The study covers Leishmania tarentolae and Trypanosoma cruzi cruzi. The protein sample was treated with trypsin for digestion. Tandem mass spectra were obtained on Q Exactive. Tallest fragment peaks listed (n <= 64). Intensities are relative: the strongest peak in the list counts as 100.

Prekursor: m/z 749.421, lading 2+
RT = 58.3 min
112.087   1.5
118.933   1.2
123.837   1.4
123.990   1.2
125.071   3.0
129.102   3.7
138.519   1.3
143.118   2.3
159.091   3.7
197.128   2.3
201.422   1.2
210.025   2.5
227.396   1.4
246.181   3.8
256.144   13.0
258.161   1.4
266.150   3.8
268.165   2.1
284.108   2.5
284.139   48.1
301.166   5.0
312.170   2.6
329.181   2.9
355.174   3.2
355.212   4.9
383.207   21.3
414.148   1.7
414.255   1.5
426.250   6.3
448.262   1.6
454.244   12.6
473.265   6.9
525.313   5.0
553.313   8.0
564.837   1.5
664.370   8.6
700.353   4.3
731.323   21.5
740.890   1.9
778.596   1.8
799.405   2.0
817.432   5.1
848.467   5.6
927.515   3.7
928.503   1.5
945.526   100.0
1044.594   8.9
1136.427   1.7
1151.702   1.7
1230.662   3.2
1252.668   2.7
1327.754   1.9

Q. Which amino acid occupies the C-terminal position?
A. Lysine, symbol K.

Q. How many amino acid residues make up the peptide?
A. Residues: 13.

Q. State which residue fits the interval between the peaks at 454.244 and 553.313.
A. The residue matching the gap of 99.069 is valine (V), residue mass 99.068.

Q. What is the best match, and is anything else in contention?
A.
- VAPWVPPPRHDVK - 99%

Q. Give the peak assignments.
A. 246.181 is y2 +VK, 848.467 is y7, 945.526 is y8 +P, 473.265 is y8^2, 1044.594 is y9 +V, 1230.662 is y10 +W, 664.370 is y11^2 +P, 268.165 is b3 +VAP, 454.244 is b4 +W, 553.313 is b5 +V, 1252.668 is b11, 129.102 is y1-H2O, 927.515 is y8-H2O, 928.503 is y8-NH3, 143.118 is a2, 426.250 is a4, 197.128 is int. VP, 256.144 is int. PW-CO, 284.139 is int. PW, 355.174 is int. APW, 383.207 is int. PWV, 700.353 is int. PPPRHD, 112.087 is imm. R-NH3, 159.091 is imm. W

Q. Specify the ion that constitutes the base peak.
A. The annotation at m/z 945.526 is y8, which stands for the last 8 residues (PPPRHDVK), charge 1+.

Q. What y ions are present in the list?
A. y2, y7, y8, y9, y10 and y11.

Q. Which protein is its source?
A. Ribosomal protein L9 domain-containing protein (LtaPh_0802300, A0A640K9C0, Leishmania tarentolae), residues 9 to 21; the same sequence is also encoded elsewhere (other genes: 2).

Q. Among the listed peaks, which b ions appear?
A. b3, b4, b5 and b11.